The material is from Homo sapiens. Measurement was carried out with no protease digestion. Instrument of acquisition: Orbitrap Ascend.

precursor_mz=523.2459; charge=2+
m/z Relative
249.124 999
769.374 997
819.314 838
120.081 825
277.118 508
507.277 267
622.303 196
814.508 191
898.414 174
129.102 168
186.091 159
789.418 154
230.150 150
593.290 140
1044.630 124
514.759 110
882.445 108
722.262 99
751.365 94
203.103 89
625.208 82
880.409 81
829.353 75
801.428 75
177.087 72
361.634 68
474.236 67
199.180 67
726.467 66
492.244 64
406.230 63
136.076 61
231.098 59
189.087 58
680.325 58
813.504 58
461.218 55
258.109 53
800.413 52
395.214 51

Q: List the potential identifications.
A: FEFDTKTSA - 99%

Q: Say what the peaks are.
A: 120.081 [F immonium] | 177.087 [y2] | 189.087 [int(TS)] | 230.150 [int(TK)] | 249.124 [a2] | 277.118 [b2] | 406.230 [y4] | 492.244 [int(FDTK)] | 507.277 [y5] | 622.303 [y6] | 751.365 [y7-18] | 769.374 [y7] | 880.409 [y8-18] | 898.414 [y8]

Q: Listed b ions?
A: b2.

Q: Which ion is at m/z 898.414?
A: Peak at m/z 898.414, assigned y8: the last 8 residues (EFDTKTSA), charge 1+.

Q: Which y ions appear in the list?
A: y2, y4, y5, y6, y7 and y8.

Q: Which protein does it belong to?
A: Ubiquitin carboxyl-terminal hydrolase isozyme L5 (UCHL5, Q9Y5K5), residues 149 to 157.